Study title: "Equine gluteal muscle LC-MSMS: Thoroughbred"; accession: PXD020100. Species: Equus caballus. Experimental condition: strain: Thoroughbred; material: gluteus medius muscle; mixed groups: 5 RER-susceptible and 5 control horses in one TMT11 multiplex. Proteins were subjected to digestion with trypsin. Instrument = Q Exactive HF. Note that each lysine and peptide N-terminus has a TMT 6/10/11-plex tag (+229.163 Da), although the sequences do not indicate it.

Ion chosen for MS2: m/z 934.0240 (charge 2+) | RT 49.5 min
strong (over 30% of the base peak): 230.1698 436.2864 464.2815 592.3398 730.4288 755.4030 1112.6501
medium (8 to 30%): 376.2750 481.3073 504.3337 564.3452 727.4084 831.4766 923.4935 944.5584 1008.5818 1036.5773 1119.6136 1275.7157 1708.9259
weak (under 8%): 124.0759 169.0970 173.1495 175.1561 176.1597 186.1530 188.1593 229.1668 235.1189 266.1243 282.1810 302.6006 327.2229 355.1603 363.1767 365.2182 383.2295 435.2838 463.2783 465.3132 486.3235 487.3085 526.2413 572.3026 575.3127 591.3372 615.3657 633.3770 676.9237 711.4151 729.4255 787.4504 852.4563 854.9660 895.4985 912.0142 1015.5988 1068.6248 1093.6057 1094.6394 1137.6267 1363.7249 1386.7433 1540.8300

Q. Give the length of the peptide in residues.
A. Its length is 12 residues.

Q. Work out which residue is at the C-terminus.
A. Lysine (K).

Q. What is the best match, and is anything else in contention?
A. PHQYPALTPEQK
Conf.: secure, 99%
Competing matches: n/a

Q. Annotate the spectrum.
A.
internal PA	169.0970
whole tag	230.1698
internal HQ	266.1243
internal PAL	282.1810
b1	327.2229
internal PEQ	355.1603
y1	376.2750
internal PALT	383.2295
a2	436.2864
b2	464.2815
y2-H2O	486.3235
y2-NH3	487.3085
y2	504.3337
internal HQYP	526.2413
a3	564.3452
b3-NH3	575.3127
b3	592.3398
y3-H2O	615.3657
y3	633.3770
a4	727.4084
y4	730.4288
b4	755.4030
y5	831.4766
b5	852.4563
a6	895.4985
b6	923.4935
y6	944.5584
a7	1008.5818
y7	1015.5988
b7	1036.5773
y8-H2O	1094.6394
y8	1112.6501
b8-H2O	1119.6136
b8	1137.6267
y9	1275.7157
b10	1363.7249
y10-NH3	1386.7433
y11	1540.8300

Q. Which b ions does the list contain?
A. b1, b2, b3, b4, b5, b6, b7, b8 and b10.

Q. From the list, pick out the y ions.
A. y1, y2, y3, y4, y5, y6, y7, y8, y9 and y11.